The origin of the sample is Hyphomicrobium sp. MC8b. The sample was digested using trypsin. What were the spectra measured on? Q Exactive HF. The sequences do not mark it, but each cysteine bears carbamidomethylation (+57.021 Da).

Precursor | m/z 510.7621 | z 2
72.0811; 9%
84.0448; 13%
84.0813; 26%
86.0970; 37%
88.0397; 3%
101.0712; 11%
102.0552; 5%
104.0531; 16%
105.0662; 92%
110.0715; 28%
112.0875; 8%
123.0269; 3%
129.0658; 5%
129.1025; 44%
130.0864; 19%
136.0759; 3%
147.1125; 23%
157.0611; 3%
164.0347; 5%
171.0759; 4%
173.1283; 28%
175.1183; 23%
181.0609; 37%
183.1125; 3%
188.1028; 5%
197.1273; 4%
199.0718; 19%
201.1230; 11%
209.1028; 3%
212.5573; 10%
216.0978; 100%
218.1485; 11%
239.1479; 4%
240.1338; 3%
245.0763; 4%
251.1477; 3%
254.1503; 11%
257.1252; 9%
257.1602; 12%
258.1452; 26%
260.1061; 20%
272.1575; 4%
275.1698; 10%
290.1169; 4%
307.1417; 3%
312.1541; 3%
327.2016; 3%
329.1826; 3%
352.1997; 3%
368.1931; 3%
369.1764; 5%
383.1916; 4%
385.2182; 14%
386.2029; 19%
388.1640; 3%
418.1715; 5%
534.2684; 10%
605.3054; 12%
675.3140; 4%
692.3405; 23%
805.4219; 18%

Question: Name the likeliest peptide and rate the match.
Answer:
  SQLSAMQQK	firm, 99%

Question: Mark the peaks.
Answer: 147.1125: y1+ | 275.1698: y2+ | 534.2684: y4+ | 605.3054: y5+ | 692.3405: y6+ | 805.4219: y7+ | 216.0978: b2+ | 329.1826: b3+ | 129.1025: y1-H2O+ | 130.0864: y1-NH3+ | 257.1602: y2-H2O+ | 258.1452: y2-NH3+ | 385.2182: y3-H2O+ | 386.2029: y3-NH3+ | 675.3140: y6-NH3+ | 199.0718: b2-NH3+ | 312.1541: b3-NH3+ | 188.1028: a2+ | 173.1283: LS-CO internal | 183.1125: LS-H2O internal | 201.1230: LS internal | 254.1503: LSA-H2O internal | 257.1252: QQ internal | 260.1061: MQ internal | 272.1575: LSA internal | 290.1169: SAM internal | 388.1640: MQQ internal | 418.1715: SAMQ internal | 84.0448: imm Q-NH3 | 84.0813: imm K-NH3 | 86.0970: imm L/I | 101.0712: imm Q | 104.0531: imm M

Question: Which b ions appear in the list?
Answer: b2 and b3.

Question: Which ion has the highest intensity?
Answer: What appears at m/z 216.0978 is b2+, namely the first 2 residues (SQ), charge 1+.

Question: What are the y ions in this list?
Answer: y1, y2, y4, y5, y6 and y7.

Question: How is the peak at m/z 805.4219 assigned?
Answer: The peak at m/z 805.4219 comes from y7+, that is, the last 7 residues (LSAMQQK), charge 1+.